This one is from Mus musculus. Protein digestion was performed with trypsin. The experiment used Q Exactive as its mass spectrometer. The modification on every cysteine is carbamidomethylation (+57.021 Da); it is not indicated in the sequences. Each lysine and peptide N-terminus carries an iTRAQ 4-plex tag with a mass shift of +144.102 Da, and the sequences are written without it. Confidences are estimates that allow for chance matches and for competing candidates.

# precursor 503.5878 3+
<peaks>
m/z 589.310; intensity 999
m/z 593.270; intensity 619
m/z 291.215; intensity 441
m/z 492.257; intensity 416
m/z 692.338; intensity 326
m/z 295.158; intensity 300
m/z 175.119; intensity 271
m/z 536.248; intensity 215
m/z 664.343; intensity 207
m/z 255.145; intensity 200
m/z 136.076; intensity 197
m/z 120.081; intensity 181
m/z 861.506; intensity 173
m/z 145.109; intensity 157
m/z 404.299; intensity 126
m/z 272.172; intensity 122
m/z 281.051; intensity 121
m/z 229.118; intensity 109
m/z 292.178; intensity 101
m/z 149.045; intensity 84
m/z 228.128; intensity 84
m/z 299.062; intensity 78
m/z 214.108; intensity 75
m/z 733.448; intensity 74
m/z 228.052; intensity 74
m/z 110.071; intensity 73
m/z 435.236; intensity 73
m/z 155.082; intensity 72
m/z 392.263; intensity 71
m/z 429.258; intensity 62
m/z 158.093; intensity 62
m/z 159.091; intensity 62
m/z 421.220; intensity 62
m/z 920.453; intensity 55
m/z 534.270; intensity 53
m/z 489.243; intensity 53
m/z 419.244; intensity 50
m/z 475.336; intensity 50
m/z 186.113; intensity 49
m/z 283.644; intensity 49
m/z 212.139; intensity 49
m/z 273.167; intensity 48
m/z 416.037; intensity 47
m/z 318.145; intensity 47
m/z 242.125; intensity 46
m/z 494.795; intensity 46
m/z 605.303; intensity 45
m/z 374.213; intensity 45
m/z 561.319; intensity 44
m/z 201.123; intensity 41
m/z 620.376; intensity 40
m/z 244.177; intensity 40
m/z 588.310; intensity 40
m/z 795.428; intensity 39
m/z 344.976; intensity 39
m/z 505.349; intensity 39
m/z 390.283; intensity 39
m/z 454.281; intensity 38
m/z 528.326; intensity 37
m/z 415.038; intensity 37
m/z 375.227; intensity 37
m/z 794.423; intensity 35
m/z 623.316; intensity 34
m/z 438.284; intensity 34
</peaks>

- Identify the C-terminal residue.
  R, arginine.

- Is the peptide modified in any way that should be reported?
  Nope.

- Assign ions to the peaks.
  120.081 → immonium F
136.076 → immonium Y
145.109 → whole tag
155.082 → internal PG
158.093 → y1-NH3
175.119 → y1
201.123 → internal LD-CO
229.118 → internal LD
255.145 → y2-NH3
272.172 → y2
292.178 → b1
295.158 → y5^2+
318.145 → internal PGY
421.220 → b2
435.236 → y3
492.257 → y4
536.248 → b3
589.310 → y5
593.270 → b4
664.343 → a5
692.338 → b5
920.453 → b7

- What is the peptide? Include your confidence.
  FEDGVLDPGYPR (prob. 0.99)

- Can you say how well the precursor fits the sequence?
  Against the calculated m/z of 503.5882, the error is -0.9 ppm.

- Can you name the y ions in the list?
  y1, y2, y3, y4 and y5.

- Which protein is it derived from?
  Vitronectin (Vtn, P29788), residues 229 to 240.

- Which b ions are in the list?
  b1, b2, b3, b4, b5 and b7.